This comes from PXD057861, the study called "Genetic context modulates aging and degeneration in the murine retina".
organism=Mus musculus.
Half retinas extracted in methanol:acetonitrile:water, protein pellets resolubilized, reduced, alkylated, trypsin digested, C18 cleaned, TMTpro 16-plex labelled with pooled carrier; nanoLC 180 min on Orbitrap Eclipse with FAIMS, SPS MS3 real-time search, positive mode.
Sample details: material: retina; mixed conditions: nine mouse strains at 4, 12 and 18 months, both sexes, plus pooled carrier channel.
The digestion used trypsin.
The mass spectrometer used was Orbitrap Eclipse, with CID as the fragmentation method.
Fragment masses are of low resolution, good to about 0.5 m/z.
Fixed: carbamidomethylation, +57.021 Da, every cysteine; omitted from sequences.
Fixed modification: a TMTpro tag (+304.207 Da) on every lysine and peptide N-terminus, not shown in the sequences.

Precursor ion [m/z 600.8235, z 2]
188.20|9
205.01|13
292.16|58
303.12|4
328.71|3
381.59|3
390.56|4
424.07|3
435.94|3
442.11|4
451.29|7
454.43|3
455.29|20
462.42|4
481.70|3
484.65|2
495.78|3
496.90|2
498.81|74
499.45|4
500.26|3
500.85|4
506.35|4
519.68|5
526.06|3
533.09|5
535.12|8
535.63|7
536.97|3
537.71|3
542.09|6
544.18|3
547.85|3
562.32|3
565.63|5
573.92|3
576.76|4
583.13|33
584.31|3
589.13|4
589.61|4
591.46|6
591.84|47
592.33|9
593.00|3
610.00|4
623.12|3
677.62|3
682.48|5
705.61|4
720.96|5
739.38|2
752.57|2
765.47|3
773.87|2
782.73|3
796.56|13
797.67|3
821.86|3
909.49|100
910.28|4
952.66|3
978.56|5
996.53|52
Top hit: MFVGGLSW [secure]
Theoretical neutral mass: 1199.6334 Da
Error: -0.8 ppm
Bonds covered: 7 of 7
Measured neutral mass: 1199.632 Da
Termini: one end was not made by the enzyme
Ion assignments:
y1-NH3 188.20
y1 205.01
y2 292.16
b2 583.13
b2 M+1 584.31
precursor-H2O++ 591.84
b3 682.48
b4 739.38
y7 765.47
b5 796.56
b5 M+1 797.67
b6 909.49
b7-H2O 978.56
b7 996.53